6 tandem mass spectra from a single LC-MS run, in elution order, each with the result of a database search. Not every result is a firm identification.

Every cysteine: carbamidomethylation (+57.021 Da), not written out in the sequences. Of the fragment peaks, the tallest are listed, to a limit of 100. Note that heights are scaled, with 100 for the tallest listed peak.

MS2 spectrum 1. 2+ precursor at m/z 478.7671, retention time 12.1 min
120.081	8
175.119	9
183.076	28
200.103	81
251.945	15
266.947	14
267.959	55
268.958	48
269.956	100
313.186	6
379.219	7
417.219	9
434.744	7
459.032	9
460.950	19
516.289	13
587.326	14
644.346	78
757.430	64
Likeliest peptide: AQLGAVQNR
Estimated confidence: 0.99
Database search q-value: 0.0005 | Observed mass: 955.520 Da
Fragment assignments: 175.119 is y1, 183.076 is b2-NH3, 200.103 is b2, 313.186 is b3, 379.219 is y7²⁺, 417.219 is y3, 516.289 is y4, 587.326 is y5, 644.346 is y6, 757.430 is y7

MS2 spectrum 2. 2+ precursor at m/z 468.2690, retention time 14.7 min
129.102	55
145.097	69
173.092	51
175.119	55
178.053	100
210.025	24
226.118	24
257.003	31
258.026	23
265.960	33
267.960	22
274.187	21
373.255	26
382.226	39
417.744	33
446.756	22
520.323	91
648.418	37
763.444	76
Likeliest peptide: TADKFVVR
Estimated confidence: 0.99
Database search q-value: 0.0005 | Observed mass: 934.523 Da
Fragment assignments: 145.097 is a2, 173.092 is b2, 175.119 is y1, 274.187 is y2, 373.255 is y3, 382.226 is y6²⁺, 417.744 is y7²⁺, 520.323 is y4, 648.418 is y5, 763.444 is y6

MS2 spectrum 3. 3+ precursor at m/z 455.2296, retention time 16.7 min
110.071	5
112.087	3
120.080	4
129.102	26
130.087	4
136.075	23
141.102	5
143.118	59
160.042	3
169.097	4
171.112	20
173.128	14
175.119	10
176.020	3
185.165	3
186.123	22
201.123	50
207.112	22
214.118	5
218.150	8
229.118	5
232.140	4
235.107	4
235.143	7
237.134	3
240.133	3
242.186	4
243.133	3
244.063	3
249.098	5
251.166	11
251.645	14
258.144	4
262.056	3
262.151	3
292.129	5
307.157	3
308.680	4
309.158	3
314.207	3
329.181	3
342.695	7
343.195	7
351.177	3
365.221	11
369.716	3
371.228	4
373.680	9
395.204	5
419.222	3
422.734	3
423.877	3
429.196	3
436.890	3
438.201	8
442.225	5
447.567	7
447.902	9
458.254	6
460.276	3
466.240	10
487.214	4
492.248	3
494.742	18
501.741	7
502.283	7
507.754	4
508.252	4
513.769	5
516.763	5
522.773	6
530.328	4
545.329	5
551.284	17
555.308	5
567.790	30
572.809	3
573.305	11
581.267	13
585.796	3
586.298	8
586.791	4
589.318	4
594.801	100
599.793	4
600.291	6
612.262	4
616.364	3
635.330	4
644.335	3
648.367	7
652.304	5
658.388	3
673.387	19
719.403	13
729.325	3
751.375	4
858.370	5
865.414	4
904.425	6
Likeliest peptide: YVVHNVADAYGR
Estimated confidence: 0.90
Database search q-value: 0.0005 | Observed mass: 1362.667 Da
Fragment assignments: 110.071 is H immonium, 112.087 is R-NH3 immonium, 136.075 is Y immonium, 175.119 is y1, 232.140 is y2, 235.143 is a2, 307.157 is b5²⁺, 395.204 is y3, 466.240 is y4, 501.741 is y9²⁺, 581.267 is y5, 652.304 is y6, 751.375 is y7, 865.414 is y8

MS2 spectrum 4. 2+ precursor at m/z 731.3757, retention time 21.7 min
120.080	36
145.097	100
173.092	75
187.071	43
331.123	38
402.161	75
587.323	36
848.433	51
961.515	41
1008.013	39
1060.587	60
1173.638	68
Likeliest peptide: DASGAVIEEQITTK
Estimated confidence: 0.90
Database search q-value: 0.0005 | Observed mass: 1460.737 Da
Fragment assignments: 187.071 is b2, 331.123 is b4, 402.161 is b5, 848.433 is y7, 961.515 is y8, 1060.587 is y9

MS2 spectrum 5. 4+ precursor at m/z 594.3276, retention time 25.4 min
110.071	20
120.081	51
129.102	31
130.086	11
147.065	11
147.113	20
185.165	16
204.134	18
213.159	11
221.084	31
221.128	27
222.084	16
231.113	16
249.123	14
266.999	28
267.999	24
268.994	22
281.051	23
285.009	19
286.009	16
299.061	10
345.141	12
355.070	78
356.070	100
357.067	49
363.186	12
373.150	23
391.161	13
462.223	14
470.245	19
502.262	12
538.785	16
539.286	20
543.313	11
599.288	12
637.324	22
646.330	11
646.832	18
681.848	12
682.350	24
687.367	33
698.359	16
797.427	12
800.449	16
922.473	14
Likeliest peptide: TGGAFLHHGVVASGALVIGSPVEAK
Estimated confidence: 0.90
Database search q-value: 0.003 | Observed mass: 2373.281 Da
Fragment assignments: 110.071 is H immonium, 120.081 is F immonium, 129.102 is y1-H2O, 130.086 is y1-NH3, 147.113 is y1, 538.785 is b11²⁺, 539.286 is b11²⁺ M+1, 543.313 is y5, 637.324 is b14-H2O²⁺, 646.330 is b14²⁺, 681.848 is b15²⁺, 687.367 is y7, 800.449 is y8

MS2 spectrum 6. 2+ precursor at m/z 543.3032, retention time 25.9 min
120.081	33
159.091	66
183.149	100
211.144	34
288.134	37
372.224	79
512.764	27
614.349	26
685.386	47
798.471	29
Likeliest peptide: TWLPADIAAK
Estimated confidence: 0.60
Observed mass: 1084.592 Da
Fragment assignments: 159.091 is W immonium, 288.134 is b2, 685.386 is y7, 798.471 is y8

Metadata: Conditions of this sample: material: biological traces on historical clothing; extract: SDS-PAGE single band, trypsin digest. Digestion was done with trypsin. The instrument in this experiment was Orbitrap Astral.